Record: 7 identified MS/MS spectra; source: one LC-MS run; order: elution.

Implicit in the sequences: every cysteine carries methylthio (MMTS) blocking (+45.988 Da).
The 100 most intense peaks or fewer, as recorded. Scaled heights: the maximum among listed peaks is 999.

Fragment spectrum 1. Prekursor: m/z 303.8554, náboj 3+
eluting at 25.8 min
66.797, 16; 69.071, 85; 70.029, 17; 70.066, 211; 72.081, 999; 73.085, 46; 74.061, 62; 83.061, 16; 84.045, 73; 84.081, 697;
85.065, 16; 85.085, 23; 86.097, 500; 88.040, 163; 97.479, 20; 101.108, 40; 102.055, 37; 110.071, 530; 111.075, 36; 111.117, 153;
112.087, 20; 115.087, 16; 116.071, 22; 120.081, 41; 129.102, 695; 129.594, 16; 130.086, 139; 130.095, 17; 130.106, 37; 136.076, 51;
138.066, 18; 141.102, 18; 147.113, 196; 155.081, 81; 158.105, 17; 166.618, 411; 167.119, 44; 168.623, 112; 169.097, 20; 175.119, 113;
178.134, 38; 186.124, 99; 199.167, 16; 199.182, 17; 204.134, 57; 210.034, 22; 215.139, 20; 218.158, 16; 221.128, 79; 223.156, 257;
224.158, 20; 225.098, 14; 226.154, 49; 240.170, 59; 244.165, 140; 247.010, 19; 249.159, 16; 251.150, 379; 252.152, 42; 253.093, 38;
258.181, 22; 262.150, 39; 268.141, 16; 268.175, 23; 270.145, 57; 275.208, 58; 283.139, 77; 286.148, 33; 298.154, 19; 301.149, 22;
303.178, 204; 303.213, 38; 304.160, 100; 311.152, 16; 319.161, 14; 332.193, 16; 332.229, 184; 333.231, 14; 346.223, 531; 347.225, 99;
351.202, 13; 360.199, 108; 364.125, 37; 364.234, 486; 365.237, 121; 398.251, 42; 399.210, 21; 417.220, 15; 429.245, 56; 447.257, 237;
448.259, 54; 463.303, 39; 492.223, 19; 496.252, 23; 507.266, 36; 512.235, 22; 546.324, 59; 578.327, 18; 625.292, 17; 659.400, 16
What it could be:
* HIIVDGKK (prob. 99%)
PTMs: none
Calculated monoisotopic mass: 908.5444 Da
Share of listed intensity explained: 72%
Explained peaks:
mz,ion
72.08,Imm-V
73.09,Imm-V M+1
74.06,y1^2
84.08,Imm-K-NH3
85.09,Imm-K-NH3 M+1
86.10,Imm-L/I
88.04,Imm-D
101.11,Imm-K
110.07,Imm-H
111.08,Imm-H M+1
129.10,y1-H2O
129.59,y2-NH3^2
130.09,y1-NH3
147.11,y1
158.11,y3-NH3^2
166.62,y3^2
167.12,y3^2 M+1
186.12,int. GK
223.16,a2
224.16,a2 M+1
251.15,b2
252.15,b2 M+1
258.18,y2-NH3
275.21,y2
301.15,int. DGK
332.23,y3
333.23,y3 M+1
346.22,b3-H2O
347.23,b3-H2O M+1
364.23,b3
365.24,b3 M+1
429.25,y4-H2O
447.26,y4
448.26,y4 M+1
463.30,b4
546.32,y5
578.33,b5

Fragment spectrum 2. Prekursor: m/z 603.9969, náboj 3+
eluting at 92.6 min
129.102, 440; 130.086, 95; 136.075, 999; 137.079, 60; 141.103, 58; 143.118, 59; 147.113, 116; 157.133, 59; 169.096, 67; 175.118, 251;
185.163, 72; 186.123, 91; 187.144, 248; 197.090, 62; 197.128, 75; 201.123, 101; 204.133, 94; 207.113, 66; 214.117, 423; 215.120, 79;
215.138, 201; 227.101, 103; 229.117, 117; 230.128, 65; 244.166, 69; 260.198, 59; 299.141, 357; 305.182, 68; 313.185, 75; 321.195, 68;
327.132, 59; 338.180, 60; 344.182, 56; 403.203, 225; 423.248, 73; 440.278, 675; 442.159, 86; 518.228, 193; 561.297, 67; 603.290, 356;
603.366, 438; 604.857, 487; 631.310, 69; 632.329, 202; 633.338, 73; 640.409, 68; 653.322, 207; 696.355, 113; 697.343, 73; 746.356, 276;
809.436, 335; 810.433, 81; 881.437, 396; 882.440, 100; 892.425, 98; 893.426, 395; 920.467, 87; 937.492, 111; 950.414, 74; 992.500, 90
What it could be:
* KNKPELYQIDYLGTK (prob. 90%)
PTMs: none
Calculated monoisotopic mass: 1808.9672 Da
Share of listed intensity explained: 27%
Explained peaks:
mz,ion
129.10,y1-H2O
130.09,y1-NH3
136.08,Imm-Y
137.08,Imm-Y M+1
147.11,y1
186.12,b3^2
201.12,y4-NH3^2
305.18,y3
561.30,y14^3
631.31,int. PELYQ
696.36,y6
809.44,y7
810.43,y7 M+1
920.47,y8-NH3
937.49,y8

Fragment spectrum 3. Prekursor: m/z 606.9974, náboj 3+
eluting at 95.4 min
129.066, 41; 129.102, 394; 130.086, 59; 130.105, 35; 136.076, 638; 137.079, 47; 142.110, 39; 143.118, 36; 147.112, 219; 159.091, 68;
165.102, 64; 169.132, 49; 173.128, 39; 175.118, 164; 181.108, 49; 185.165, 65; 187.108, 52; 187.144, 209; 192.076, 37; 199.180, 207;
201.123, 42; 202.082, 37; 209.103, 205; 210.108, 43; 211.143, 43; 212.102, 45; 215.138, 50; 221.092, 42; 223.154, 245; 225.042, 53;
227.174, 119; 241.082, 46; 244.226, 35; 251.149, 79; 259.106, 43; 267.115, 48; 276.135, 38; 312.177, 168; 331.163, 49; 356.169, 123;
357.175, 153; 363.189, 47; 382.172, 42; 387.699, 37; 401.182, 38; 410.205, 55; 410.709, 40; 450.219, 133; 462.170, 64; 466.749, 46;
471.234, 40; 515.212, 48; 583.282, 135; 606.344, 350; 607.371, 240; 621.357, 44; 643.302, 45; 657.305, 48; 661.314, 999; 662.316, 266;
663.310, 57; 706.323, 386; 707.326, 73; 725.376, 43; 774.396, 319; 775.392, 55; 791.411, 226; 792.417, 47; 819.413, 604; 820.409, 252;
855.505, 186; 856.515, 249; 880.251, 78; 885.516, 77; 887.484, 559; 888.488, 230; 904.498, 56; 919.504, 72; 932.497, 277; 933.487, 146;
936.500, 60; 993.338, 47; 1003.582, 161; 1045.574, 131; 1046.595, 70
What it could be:
* YRGQSNLILLPNSTDK (prob. 99%)
PTMs: none
Calculated monoisotopic mass: 1817.9636 Da
Share of listed intensity explained: 59%
Explained peaks:
mz,ion
129.10,y1-H2O
130.09,y1-NH3
130.11,y1-H2O M+1
136.08,Imm-Y
137.08,Imm-Y M+1
147.11,y1
199.18,int. LI-CO
202.08,int. SN
211.14,int. LP
212.10,int. PN
227.17,int. LI
331.16,y6^2
363.19,y3
387.70,y7^2
410.21,b7^2
410.71,b7^2 M+1
450.22,y4
466.75,b8^2
643.30,y6-H2O
661.31,y6
662.32,y6 M+1
706.32,b6
707.33,b6 M+1
774.40,y7
775.39,y7 M+1
791.41,a7
792.42,a7 M+1
819.41,b7
820.41,b7 M+1
887.48,y8
888.49,y8 M+1
904.50,a8
932.50,b8
1045.57,b9

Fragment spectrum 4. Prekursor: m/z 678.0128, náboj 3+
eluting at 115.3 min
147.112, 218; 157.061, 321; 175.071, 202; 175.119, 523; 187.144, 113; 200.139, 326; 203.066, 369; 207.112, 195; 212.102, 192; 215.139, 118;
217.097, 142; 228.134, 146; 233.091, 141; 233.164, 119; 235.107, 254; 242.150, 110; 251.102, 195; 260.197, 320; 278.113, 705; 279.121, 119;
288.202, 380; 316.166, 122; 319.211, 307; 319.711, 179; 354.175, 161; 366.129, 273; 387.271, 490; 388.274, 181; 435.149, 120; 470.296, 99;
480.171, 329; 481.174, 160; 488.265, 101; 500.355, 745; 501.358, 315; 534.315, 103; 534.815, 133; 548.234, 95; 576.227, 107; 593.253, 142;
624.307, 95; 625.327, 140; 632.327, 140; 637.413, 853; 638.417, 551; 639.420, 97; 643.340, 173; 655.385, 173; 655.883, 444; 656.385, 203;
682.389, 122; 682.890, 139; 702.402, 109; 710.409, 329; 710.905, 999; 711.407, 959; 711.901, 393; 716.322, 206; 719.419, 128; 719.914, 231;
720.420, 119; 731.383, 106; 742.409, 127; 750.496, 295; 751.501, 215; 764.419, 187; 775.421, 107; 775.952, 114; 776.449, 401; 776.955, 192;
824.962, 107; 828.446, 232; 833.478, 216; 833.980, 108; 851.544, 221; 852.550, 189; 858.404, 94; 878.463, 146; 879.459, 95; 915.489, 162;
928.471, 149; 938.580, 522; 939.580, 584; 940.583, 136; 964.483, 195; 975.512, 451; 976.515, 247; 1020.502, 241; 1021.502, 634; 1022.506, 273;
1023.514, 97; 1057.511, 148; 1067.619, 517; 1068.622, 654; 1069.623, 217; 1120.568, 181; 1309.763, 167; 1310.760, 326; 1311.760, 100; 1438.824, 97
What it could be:
* KDLGQTVEGEPNFEIDIK (prob. 90%)
PTMs: none
Calculated monoisotopic mass: 2031.0161 Da
Share of listed intensity explained: 10%
Explained peaks:
mz,ion
147.11,y1
260.20,y2
470.30,y4-H2O
488.27,y8^2
625.33,b6-H2O
643.34,b6
742.41,b7
764.42,y6
878.46,y7
879.46,y7 M+1
928.47,b9
975.51,y8
976.52,y8 M+1
1057.51,b10

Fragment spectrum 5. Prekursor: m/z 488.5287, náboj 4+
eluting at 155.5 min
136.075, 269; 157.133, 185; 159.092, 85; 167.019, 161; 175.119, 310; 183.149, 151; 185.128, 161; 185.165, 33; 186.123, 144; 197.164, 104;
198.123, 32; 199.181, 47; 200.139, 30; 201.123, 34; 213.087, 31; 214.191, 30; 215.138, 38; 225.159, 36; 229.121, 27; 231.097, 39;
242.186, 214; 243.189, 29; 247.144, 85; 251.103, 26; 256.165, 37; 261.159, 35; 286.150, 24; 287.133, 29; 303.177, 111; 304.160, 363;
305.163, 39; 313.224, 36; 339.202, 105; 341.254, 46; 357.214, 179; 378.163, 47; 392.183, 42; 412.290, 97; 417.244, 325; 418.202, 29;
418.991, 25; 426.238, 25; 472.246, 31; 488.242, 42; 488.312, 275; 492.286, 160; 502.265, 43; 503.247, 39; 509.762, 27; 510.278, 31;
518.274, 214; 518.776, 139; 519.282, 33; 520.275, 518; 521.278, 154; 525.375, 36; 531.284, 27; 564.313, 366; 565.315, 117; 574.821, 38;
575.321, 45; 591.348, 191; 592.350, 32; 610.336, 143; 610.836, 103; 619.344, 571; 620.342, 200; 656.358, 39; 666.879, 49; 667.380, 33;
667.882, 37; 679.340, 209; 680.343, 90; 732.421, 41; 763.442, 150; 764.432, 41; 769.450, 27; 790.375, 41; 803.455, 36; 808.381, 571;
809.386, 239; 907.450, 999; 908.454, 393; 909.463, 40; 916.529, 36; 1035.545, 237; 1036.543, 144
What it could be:
* KLDYVLALKVEDFLER (prob. 99%)
PTMs: none
Calculated monoisotopic mass: 1950.0826 Da
Share of listed intensity explained: 80%
Explained peaks:
mz,ion
136.08,Imm-Y
157.13,int. LA-CO
175.12,y1
185.13,int. LA
214.19,a2
225.16,b2-NH3
242.19,b2
243.19,b2 M+1
261.16,int. FL
286.15,y2-H2O
287.13,y2-NH3
304.16,y2
305.16,y2 M+1
313.22,int. ALK
339.20,b3-H2O
341.25,int. LKV
357.21,b3
378.16,int. DYV
392.18,int. LDY
412.29,int. ALKV
417.24,y3
502.27,b4-H2O
503.25,b4-NH3
509.76,y8-NH3^2
518.27,y8^2
518.78,y8^2 M+1
519.28,y8^2 M+2
520.28,b4
521.28,b4 M+1
564.31,y4
565.32,y4 M+1
574.82,y9^2
575.32,y9^2 M+1
591.35,a5
592.35,a5 M+1
610.34,y10^2
610.84,y10^2 M+1
619.34,b5
620.34,b5 M+1
666.88,y11^2
667.38,y11^2 M+1
667.88,y11^2 M+2
679.34,y5
680.34,y5 M+1
732.42,b6
790.38,y6-H2O
808.38,y6
809.39,y6 M+1
907.45,y7
908.45,y7 M+1
909.46,y7 M+2
1035.55,y8
1036.54,y8 M+1

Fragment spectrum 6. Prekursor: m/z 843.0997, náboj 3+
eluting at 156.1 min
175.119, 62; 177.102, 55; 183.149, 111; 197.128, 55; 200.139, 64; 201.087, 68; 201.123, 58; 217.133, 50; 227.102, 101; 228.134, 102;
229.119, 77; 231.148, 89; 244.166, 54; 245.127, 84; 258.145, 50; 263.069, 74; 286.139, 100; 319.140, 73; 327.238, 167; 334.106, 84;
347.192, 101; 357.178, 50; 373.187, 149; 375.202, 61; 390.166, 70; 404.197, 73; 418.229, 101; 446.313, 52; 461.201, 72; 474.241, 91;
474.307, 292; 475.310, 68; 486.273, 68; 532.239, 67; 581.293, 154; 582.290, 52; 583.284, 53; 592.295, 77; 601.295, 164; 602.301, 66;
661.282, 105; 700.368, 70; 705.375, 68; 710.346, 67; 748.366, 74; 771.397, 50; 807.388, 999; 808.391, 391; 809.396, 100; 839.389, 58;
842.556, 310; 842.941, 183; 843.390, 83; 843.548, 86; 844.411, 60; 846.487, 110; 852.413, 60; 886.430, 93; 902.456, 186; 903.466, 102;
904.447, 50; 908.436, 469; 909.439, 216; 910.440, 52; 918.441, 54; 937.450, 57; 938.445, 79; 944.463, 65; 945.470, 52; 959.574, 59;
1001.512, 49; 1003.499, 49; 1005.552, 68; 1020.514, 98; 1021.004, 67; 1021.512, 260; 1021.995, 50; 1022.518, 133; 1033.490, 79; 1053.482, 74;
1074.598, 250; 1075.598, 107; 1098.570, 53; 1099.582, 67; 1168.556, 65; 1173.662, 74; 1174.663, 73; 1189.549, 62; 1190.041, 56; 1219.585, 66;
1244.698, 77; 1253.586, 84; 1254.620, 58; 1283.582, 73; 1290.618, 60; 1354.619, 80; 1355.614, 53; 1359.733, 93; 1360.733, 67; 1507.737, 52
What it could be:
* KVVFPFQLDVADM[Oxidation]LTPEYAAEK (prob. 99%)
PTMs: oxidation on M13
Calculated monoisotopic mass: 2526.2716 Da
Share of listed intensity explained: 63%
Explained peaks:
mz,ion
201.09,int. AE
201.12,int. LD-CO
217.13,int. FP-CO
227.10,int. PE
229.12,int. LD
245.13,int. FP
258.15,y2-H2O
263.07,int. DM[Oxidation]
286.14,int. DVA
327.24,b3
334.11,int. ADM[Oxidation]
347.19,y3
357.18,int. QLD
373.19,int. PFQ
390.17,int. PEY
404.20,y7^2
418.23,y4
446.31,a4
461.20,int. PEYA
474.31,b4
475.31,b4 M+1
486.27,int. PFQL
532.24,int. PEYAA
581.29,y5
601.30,int. PFQLD
602.30,int. PFQLD M+1
661.28,int. PEYAAE
700.37,int. PFQLDV
807.39,y7
808.39,y7 M+1
809.40,y7 M+2
846.49,b7
908.44,y8
909.44,y8 M+1
910.44,y8 M+2
959.57,b8
1021.51,y9
1022.52,y9 M+1
1074.60,b9
1075.60,b9 M+1
1168.56,y10
1173.66,b10
1174.66,b10 M+1
1219.59,y11-CH4SO
1244.70,b11
1283.58,y11
1290.62,y12-CH4SO
1354.62,y12
1355.61,y12 M+1
1359.73,b12
1360.73,b12 M+1

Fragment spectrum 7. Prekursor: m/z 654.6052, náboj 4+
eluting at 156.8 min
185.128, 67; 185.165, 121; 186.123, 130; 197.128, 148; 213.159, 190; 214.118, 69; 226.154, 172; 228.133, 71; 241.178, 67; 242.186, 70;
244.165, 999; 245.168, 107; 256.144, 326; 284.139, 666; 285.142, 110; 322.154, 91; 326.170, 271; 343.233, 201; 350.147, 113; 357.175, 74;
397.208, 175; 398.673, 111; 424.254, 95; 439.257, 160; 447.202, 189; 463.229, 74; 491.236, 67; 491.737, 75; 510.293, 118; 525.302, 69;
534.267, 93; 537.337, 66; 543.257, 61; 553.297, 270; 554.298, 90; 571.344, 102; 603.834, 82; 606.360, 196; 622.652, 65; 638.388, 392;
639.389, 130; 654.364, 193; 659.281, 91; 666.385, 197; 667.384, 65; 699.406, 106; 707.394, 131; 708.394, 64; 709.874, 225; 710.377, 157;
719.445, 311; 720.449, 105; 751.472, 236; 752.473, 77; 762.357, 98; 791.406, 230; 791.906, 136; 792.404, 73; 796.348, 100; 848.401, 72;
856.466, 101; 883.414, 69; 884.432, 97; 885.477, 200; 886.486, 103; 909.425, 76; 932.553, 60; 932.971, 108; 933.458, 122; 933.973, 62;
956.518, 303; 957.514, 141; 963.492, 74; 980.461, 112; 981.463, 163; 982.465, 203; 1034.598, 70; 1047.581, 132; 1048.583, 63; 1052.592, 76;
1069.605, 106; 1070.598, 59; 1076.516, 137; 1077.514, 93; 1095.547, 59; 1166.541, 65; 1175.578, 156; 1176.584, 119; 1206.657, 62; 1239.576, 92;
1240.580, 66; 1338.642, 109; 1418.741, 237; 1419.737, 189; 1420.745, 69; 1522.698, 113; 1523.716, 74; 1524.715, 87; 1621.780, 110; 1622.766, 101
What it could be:
* IKAPVELPWYPDHLAWQLDVPK (prob. 99%)
PTMs: none
Calculated monoisotopic mass: 2614.3948 Da
Share of listed intensity explained: 47%
Explained peaks:
mz,ion
197.13,b4-NH3^2
226.15,y2-H2O
242.19,b2
244.17,y2
245.17,y2 M+1
326.17,int. PVE
343.23,y3
350.15,int. PDH
357.18,int. QLD
397.21,int. APVE
439.26,int. PVEL
447.20,int. PWY
463.23,int. PDHL
534.27,int. PDHLA
543.26,int. WQLD
571.34,y5
603.83,y10^2
638.39,b6
639.39,b6 M+1
659.28,int. PWYPD
699.41,y6
709.87,y12^2
710.38,y12^2 M+1
751.47,b7
752.47,b7 M+1
791.41,y13^2
791.91,y13^2 M+1
792.40,y13^2 M+2
885.48,y7
886.49,y7 M+1
932.97,y15^2
956.52,y8
957.51,y8 M+1
1034.60,b9
1069.61,y9
1206.66,y10
1418.74,y12
1419.74,y12 M+1
1420.75,y12 M+2

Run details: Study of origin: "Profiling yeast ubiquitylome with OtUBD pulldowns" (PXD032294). Sample from Saccharomyces cerevisiae. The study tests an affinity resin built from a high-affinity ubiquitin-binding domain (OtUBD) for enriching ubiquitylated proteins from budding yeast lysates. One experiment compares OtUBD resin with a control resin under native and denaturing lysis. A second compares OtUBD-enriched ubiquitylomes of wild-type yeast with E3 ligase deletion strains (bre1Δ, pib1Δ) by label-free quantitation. Sample conditions: material: whole cell lysate, affinity pulldown eluate; medium: YPD; time: mid-exponential phase. Protease for the digest: trypsin. The instrument used was Q Exactive.